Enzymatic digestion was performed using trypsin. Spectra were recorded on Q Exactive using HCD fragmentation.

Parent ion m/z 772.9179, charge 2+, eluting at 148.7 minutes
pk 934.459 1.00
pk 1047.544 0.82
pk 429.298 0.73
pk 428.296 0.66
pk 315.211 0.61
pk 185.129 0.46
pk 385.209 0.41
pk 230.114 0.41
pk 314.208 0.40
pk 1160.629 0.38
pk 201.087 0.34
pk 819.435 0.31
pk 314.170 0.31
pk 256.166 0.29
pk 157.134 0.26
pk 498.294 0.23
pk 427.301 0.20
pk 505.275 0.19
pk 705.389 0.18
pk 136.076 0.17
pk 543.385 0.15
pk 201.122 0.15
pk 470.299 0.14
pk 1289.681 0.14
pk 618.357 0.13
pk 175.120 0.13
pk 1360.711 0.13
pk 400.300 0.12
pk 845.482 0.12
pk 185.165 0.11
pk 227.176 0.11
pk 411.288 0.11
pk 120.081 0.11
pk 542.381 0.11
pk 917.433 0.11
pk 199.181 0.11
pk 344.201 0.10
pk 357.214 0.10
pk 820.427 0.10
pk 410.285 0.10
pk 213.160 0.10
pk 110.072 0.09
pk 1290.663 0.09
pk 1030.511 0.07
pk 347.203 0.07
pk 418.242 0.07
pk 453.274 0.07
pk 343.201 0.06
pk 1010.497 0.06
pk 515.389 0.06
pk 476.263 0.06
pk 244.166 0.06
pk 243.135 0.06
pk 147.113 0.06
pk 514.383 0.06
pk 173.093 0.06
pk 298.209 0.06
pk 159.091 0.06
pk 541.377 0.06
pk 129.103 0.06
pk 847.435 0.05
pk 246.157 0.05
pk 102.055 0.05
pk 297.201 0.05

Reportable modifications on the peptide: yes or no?
Nope.

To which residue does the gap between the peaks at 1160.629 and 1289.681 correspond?
The spacing comes out at 129.052. That corresponds to glutamate (E), residue mass 129.043.

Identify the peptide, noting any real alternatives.
1. ALAELIDNSLSATAR - 99%

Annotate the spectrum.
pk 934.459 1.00 [y9]
pk 1047.544 0.82 [y10]
pk 429.298 0.73 [unassigned]
pk 428.296 0.66 [unassigned]
pk 315.211 0.61 [unassigned]
pk 185.129 0.46 [b2]
pk 385.209 0.41 [b4]
pk 230.114 0.41 [unassigned]
pk 314.208 0.40 [unassigned]
pk 1160.629 0.38 [y11]
pk 201.087 0.34 [internal-AE]
pk 819.435 0.31 [y8]
pk 314.170 0.31 [internal-LAE]
pk 256.166 0.29 [b3]
pk 157.134 0.26 [a2]
pk 498.294 0.23 [b5]
pk 427.301 0.20 [unassigned]
pk 505.275 0.19 [y5]
pk 705.389 0.18 [y7]
pk 136.076 0.17 [unassigned]
pk 543.385 0.15 [unassigned]
pk 201.122 0.15 [internal-SL]
pk 470.299 0.14 [a5]
pk 1289.681 0.14 [y12]
pk 618.357 0.13 [y6]
pk 175.120 0.13 [y1]
pk 1360.711 0.13 [y13]
pk 400.300 0.12 [unassigned]
pk 845.482 0.12 [unassigned]
pk 185.165 0.11 [unassigned]
pk 227.176 0.11 [internal-LI]
pk 411.288 0.11 [unassigned]
pk 120.081 0.11 [unassigned]
pk 542.381 0.11 [unassigned]
pk 917.433 0.11 [y9-NH3]
pk 199.181 0.11 [internal-LI-CO]
pk 344.201 0.10 [unassigned]
pk 357.214 0.10 [a4]
pk 820.427 0.10 [unassigned]
pk 410.285 0.10 [unassigned]
pk 213.160 0.10 [unassigned]
pk 110.072 0.09 [unassigned]
pk 1290.663 0.09 [unassigned]
pk 1030.511 0.07 [y10-NH3]
pk 347.203 0.07 [y3]
pk 418.242 0.07 [y4]
pk 453.274 0.07 [unassigned]
pk 343.201 0.06 [unassigned]
pk 1010.497 0.06 [unassigned]
pk 515.389 0.06 [unassigned]
pk 476.263 0.06 [unassigned]
pk 244.166 0.06 [unassigned]
pk 243.135 0.06 [internal-EL]
pk 147.113 0.06 [unassigned]
pk 514.383 0.06 [unassigned]
pk 173.093 0.06 [internal-AT]
pk 298.209 0.06 [unassigned]
pk 159.091 0.06 [unassigned]
pk 541.377 0.06 [unassigned]
pk 129.103 0.06 [unassigned]
pk 847.435 0.05 [unassigned]
pk 246.157 0.05 [y2]
pk 102.055 0.05 [imm. E]
pk 297.201 0.05 [unassigned]

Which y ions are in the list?
y1, y2, y3, y4, y5, y6, y7, y8, y9, y10, y11, y12 and y13.

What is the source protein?
Structural maintenance of chromosomes flexible hinge domain-containing protein 1 (SMCHD1, A0A8V0X257, Gallus gallus), residues 141 to 155.

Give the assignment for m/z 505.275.
Ion y5 is the peak at m/z 505.275: the last 5 residues (SATAR), charge 1+.

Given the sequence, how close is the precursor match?
Theoretical m/z 772.9176; mass error +0.4 ppm.